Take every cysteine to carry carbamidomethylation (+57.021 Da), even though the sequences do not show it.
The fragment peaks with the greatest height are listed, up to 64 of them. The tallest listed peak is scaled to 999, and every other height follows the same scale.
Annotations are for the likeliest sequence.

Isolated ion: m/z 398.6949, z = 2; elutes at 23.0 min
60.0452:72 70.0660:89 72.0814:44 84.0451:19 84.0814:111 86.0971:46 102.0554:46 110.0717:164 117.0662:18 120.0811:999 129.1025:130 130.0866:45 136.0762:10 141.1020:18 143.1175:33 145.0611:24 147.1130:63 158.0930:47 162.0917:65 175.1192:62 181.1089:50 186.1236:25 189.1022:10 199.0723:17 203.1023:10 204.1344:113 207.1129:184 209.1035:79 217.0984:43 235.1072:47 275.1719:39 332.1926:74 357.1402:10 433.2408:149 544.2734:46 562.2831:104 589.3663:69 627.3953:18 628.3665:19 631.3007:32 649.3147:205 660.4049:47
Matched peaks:
147.1130: y1
275.1719: y2
433.2408: y4
562.2831: y5
649.3147: y6
235.1072: b2
129.1025: y1-H2O
130.0866: y1-NH3
544.2734: y5-H2O
631.3007: y6-H2O
217.0984: b2-H2O
207.1129: a2
60.0452: imm(S)
84.0451: imm(E-H2O)
84.0814: imm(K-NH3)
102.0554: imm(E)
120.0811: imm(F)
Interpretation: FSEASQK (near certain)
Modifications: none
Chemical formula: C34H53N9O13
Precursor error: -1.3 ppm
Intensity explained: 67%
Cleavages seen: 5 of 6
Taxon: Mus musculus
Residues the ladder does not order: A4-S5

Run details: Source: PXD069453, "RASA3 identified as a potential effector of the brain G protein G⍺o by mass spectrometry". The sample comes from Mus musculus. Experimental condition: material: whole brain lysate immunoprecipitate; treatment: anti-Gαo IP, GTPγS; dose: 100 µM nucleotide; extract: gel plug in-gel tryptic digest. The protease used was trypsin. The instrument was Q Exactive Plus.